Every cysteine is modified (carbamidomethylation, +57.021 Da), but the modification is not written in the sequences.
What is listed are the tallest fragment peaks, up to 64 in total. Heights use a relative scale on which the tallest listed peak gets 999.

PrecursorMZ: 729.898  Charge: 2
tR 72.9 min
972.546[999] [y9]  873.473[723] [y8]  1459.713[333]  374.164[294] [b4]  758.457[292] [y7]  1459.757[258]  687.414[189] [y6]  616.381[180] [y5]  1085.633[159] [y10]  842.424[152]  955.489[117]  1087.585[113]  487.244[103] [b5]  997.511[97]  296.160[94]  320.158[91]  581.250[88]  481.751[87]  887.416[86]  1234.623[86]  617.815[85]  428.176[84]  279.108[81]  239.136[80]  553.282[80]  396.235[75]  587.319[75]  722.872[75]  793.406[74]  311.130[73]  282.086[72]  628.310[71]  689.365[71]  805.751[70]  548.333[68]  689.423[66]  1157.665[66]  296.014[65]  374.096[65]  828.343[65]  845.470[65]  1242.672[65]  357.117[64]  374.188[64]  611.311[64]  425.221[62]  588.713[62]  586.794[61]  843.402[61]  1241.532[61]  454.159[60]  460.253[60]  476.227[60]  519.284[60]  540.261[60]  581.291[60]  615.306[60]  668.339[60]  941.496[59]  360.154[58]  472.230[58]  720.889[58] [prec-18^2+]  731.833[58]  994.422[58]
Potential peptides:
  SSQAIVDAALNTLR [0.90]
Molecular formula: C61H107N19O22; Theoretical neutral mass: 1457.7838 Da; Share of listed intensity explained: 40%; Bond coverage: 6 of 13; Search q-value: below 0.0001; Observed mass: 1457.781 Da; Residues the ladder does not order: S1-A4, L10-R14

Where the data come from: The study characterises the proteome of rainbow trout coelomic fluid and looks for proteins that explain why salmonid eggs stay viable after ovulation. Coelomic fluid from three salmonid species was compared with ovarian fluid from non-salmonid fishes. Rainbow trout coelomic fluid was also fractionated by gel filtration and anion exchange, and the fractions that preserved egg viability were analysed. The proteins had been digested by trypsin. Acquisition was done on timsTOF Pro.